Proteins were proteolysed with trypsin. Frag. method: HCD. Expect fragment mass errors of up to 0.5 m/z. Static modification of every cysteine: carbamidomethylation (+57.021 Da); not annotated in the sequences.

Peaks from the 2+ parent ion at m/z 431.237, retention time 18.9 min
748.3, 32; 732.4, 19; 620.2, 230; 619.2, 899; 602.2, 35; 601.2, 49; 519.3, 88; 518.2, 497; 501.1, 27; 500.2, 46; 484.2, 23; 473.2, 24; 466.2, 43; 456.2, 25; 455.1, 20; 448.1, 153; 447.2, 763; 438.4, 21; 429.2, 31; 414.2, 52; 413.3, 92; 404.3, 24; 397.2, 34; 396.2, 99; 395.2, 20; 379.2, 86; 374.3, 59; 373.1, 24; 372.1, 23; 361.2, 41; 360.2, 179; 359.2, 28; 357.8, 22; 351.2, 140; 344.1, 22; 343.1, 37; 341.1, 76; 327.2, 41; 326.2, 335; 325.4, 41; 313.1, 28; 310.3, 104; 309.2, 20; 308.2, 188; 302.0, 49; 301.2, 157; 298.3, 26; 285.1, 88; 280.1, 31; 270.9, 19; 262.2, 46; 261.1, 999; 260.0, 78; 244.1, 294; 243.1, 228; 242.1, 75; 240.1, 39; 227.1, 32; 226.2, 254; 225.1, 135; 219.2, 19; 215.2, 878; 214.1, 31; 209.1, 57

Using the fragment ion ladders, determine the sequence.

Taking the precursor at m/z 431.237 with its charge of 2+, we get a neutral mass of 860.459 Da.

y ions, from the C-terminus, starting at water plus a proton (19.018):
y2 261.1: +242.1 = tentatively E + L/I, or K/Q + N, order unknown
y3 360.2: +99.1 = V
y4 447.2: +87.0 = S
y5 518.2: +71.0 = A
y6 619.2: +101.0 = T
y7 732.4: +113.2 = L/I
From the last y ion up to MH+: 129.1 = E

Putting the steps together: ELTASV[gap 242.1]. This is not a full sequence. L is written for L/I.

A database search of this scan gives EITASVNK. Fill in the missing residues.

NK weighs 242.138, for the gap of 242.1.
Calculated mass 860.460 Da; observed 860.459 Da.

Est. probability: 99%
Fragment matches: a2+ or y4-H2O++ (215.2), b2-H2O+ (225.1), b2+ (243.1), y2-NH3+ (244.1), y2+ (261.1), y6++ (310.3), b3-H2O+ (326.2), y3+ (360.2), y3+ isotope (361.2), y4-H2O+ (429.2), y4+ (447.2), y4+ isotope (448.1), b5-H2O+ (484.2), y5-H2O+ (500.2), y5+ (518.2), y5+ isotope (519.3), y6+ (619.2), y6+ isotope (620.2), y7+ (732.4)